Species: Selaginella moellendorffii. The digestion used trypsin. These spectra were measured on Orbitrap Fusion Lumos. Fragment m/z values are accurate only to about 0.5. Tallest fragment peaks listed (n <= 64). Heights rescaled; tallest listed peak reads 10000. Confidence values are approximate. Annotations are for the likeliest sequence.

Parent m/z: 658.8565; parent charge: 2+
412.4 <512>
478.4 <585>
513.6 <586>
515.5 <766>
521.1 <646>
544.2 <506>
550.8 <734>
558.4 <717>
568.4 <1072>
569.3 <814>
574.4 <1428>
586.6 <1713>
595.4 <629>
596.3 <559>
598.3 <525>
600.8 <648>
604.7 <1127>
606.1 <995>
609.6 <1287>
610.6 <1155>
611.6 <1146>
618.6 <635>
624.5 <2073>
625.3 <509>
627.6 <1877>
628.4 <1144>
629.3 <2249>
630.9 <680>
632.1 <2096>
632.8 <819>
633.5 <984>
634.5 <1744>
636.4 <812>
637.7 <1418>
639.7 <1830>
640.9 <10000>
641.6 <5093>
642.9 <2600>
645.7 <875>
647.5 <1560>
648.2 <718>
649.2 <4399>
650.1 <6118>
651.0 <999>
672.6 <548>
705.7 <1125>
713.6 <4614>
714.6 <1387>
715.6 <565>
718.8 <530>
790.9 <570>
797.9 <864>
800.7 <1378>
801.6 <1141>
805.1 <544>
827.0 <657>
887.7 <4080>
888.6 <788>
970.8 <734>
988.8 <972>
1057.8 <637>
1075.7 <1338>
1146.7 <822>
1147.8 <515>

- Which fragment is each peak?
  y5 at 515.5 | y7 at 713.6 | y8 at 800.7 | y9 at 887.7 | y10 at 988.8 | y11 at 1075.7 | y12 at 1146.7 | b5-H2O at 412.4 | b7-H2O at 586.6 | prec-H2O²⁺ at 650.1 | y7 13C at 714.6 | y9 13C at 888.6 | y12 13C at 1147.8

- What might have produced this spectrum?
  AVASTSSPTPASLK 99%